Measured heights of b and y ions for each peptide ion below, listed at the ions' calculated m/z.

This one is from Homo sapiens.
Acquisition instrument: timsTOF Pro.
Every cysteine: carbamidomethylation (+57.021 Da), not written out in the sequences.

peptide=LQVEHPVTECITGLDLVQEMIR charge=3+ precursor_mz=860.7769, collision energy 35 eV
288.20; 44 y2
419.24; 24 y3
470.26; 25 b4
548.29; 34 y4
597.28; 41 b10²⁺
607.32; 34 b5
653.83; 74 b11²⁺
676.34; 33 y5
704.35; 25 b12²⁺
732.86; 36 b13²⁺
774.40; 48 y13²⁺
775.41; 47 y6
789.40; 100 b14²⁺
803.44; 25 b7
838.92; 42 y14²⁺
846.92; 39 b15²⁺
888.50; 31 y7
889.44; 67 y15²⁺
903.46; 35 b16²⁺
904.49; 25 b8
987.51; 20 y17²⁺
1003.52; 9 y8
1033.53; 13 b9
1116.61; 25 y9
1173.63; 42 y10
1193.56; 17 b10
1274.68; 38 y11
1306.65; 31 b11
1464.72; 14 b13
1577.80; 23 b14

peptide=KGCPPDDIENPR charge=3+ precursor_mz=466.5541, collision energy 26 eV
272.17; 71 y2
346.15; 84 b3
386.21; 47 y3
443.21; 66 b4
515.26; 53 y4
540.26; 37 b5
628.34; 26 y5
655.29; 28 b6
743.37; 60 y6
770.31; 100 b7
858.40; 39 y7
1012.44; 25 b9

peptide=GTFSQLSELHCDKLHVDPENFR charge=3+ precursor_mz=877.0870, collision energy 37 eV
521.24; 32 b5
563.79; 50 y9²⁺
634.32; 25 b6
662.33; 52 y5
765.36; 32 y12²⁺
777.35; 25 y6
833.89; 33 y13²⁺
876.42; 26 y7
877.42; 100 b15²⁺
926.95; 26 b16²⁺
954.95; 27 y15²⁺
984.47; 36 b17²⁺
998.47; 29 y16²⁺
1013.48; 17 y8
1055.01; 33 y17²⁺
1126.56; 10 y9
1154.54; 31 b20²⁺
1162.56; 41 y19²⁺
1503.69; 27 b13

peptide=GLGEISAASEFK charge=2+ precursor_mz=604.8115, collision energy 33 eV
228.13; 13 b3
294.18; 6 y2
357.18; 10 b4
423.22; 13 y3
470.26; 8 b5
510.26; 18 y4
581.29; 23 y5
652.33; 44 y6
699.37; 10 b8
739.36; 100 y7
852.45; 43 y8
981.49; 16 y9
1038.51; 47 y10

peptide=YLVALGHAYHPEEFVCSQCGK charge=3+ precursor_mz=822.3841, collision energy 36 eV
277.15; 53 b2
364.16; 47 y3
376.22; 57 b3
447.26; 66 b4
560.34; 65 b5
579.26; 61 y5
617.37; 59 b6
670.78; 38 y11²⁺
739.29; 49 y6
754.42; 62 b7
814.40; 37 b14²⁺
825.46; 52 b8
838.35; 19 y7
863.93; 59 b15²⁺
924.89; 100 y15²⁺
943.95; 58 b16²⁺
953.40; 76 y16²⁺
985.42; 20 y8
1009.95; 88 y17²⁺
1045.46; 47 y18²⁺
1095.00; 75 y19²⁺
1125.58; 52 b10
1477.62; 54 y12

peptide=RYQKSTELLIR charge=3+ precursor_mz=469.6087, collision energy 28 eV
288.20; 81 y2
320.17; 100 b2
401.29; 96 y3
448.23; 54 b3
514.37; 19 y4
576.33; 54 b4
663.36; 66 b5
744.46; 90 y6
831.49; 41 y7
1006.53; 62 b8

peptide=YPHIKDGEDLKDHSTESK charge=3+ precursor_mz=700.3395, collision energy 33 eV
464.24; 55 y4
511.27; 50 b4
584.79; 89 b10²⁺
673.32; 100 y12²⁺
688.33; 74 y6
730.83; 69 y13²⁺
794.88; 65 y14²⁺
803.35; 13 y7
851.42; 53 y15²⁺
919.95; 64 y16²⁺
931.45; 47 y8
940.45; 27 b8
968.47; 52 y17²⁺

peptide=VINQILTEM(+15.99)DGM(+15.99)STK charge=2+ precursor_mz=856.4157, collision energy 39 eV
455.26; 100 b4
568.35; 79 b5
681.43; 55 b6
782.48; 62 b7
801.31; 81 y7
930.35; 59 y8
1031.40; 49 y9
1058.56; 82 b9
1144.49; 34 y10
1257.57; 62 y11
1499.67; 19 y13

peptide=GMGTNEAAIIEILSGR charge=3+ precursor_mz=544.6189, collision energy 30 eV
319.17; 100 y3
432.26; 37 y4
545.34; 41 y5
590.22; 56 b6
674.38; 45 y6
732.30; 58 b8
787.47; 48 y7
845.38; 37 b9
958.47; 36 b10
971.59; 19 y9